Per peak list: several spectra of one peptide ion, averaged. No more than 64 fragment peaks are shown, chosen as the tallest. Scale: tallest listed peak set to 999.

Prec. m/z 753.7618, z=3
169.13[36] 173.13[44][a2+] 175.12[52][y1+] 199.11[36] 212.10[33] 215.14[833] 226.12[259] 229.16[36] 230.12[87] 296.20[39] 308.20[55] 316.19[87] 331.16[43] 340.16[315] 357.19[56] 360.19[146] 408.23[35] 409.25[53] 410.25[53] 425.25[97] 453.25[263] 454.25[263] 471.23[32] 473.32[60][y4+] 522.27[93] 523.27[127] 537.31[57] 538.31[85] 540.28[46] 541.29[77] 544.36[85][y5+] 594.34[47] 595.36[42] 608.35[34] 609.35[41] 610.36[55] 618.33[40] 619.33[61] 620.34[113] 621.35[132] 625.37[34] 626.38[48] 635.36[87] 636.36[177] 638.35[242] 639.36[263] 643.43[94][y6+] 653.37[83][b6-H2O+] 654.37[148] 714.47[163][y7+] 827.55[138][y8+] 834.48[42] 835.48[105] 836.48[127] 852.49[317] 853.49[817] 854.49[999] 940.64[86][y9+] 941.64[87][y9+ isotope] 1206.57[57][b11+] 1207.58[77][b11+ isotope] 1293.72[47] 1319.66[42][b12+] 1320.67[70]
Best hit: LSKLDNGEYDAIILAVAGLKR (0.90)
Theoretical neutral mass: 2258.2634 Da
Explained intensity: 13%
Protein: Porphobilinogen deaminase (hemC, P06983)
Order not fixed by the main ion series: L1-A11, G18-K20

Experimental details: Sampled organism(s): Escherichia coli. For these spectra the fragmentation method was HCD.